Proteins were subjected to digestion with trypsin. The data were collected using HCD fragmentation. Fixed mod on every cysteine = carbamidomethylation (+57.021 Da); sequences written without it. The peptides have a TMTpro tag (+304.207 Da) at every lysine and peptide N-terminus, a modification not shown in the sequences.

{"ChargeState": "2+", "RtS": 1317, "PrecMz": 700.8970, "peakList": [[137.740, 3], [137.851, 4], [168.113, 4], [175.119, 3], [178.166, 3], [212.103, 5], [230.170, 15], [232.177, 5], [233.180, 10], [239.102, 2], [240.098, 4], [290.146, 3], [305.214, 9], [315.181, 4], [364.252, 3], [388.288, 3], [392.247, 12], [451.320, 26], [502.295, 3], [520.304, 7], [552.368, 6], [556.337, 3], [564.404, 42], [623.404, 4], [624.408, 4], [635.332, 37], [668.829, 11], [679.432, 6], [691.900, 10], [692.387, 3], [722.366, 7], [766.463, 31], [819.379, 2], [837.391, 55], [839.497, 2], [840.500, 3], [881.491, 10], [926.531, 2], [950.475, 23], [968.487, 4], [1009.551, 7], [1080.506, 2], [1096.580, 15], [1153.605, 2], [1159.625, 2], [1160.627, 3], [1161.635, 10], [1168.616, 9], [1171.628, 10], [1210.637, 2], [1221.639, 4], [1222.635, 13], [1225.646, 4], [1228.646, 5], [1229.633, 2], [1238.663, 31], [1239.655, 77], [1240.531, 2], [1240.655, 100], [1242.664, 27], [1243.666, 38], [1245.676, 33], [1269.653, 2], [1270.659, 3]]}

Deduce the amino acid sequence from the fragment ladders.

A precursor at m/z 700.8970 with charge 2+ means a neutral mass of 1399.779 Da.

y ions: C-terminus first, starting mass water plus a proton (19.018):
y1 451.320: +432.302 = K(+304.21)
y2 564.404: +113.084 = L/I
y3 679.432: +115.028 = D
y4 766.463: +87.031 = S
y5 881.491: +115.028 = D
y6 1009.551: +128.060 = Q
From the final y ion to the whole peptide (MH+): 391.24 = S with the terminal +304.21

b series from the N-terminal end, starting value H+ (1.007):
b1 392.247: +391.240 = S with the terminal +304.21
b2 520.304: +128.057 = Q
b3 635.332: +115.028 = D
b4 722.366: +87.034 = S
b5 837.391: +115.025 = D
b6 950.475: +113.084 = L/I
Interval from the last b ion to the full peptide (MH+ less H2O): 432.30 = K(+304.21)

The peptide SQDSDLK is the match, with a theoretical mass of 1399.780 Da. Caveat: nothing in these steps tells L from I.

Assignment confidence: 99%
Fragment assignments: 305.21 is cleaved tag | 364.25 is a1 | 392.25 is b1 | 451.32 is y1 | 502.30 is b2-18 | 520.30 is b2 | 564.40 is y2 | 635.33 is b3 | 679.43 is y3 | 692.39 is precursor-17(2+) | 722.37 is b4 | 766.46 is y4 | 819.38 is b5-18 | 837.39 is b5 | 881.49 is y5 | 950.48 is b6 | 1009.55 is y6